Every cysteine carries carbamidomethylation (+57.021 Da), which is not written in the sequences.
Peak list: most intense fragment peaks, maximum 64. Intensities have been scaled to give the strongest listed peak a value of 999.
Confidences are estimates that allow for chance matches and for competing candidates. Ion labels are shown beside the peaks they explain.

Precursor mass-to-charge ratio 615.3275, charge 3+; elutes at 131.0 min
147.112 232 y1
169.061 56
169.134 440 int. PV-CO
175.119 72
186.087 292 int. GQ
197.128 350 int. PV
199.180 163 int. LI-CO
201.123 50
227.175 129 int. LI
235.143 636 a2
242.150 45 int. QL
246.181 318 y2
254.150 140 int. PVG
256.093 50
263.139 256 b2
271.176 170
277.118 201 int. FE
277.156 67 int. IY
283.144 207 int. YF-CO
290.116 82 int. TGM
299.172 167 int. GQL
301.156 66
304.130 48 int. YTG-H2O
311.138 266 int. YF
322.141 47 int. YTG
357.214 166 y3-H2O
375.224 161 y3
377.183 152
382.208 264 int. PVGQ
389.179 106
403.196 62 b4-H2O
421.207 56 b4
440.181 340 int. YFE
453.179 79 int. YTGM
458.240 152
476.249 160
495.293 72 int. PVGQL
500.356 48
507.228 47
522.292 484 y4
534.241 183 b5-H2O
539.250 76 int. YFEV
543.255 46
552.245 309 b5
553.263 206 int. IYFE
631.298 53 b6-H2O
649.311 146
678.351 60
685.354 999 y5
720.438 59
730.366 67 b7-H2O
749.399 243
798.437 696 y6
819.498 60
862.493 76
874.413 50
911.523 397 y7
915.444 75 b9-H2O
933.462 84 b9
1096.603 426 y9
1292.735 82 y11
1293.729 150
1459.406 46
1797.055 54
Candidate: VYTGMPVGQLIYFEVK
Reliability: 0.99
Other candidates: none close
Modified residues: none | Molecular formula: C88H134N18O23S | Cleavages seen: 11 of 15 | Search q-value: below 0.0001 | Measured neutral mass: 1842.961 Da

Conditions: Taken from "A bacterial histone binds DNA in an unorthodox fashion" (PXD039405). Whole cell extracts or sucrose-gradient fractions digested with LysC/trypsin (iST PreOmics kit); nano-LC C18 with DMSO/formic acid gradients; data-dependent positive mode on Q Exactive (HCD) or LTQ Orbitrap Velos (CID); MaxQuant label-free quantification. Sample details: organism: Bdellovibrio bacteriovorus; material: cells; extract: whole cell extract; method: Q Exactive, HCD, 120 min gradient. Cleavage enzyme: trypsin. Fragmentation was done with HCD.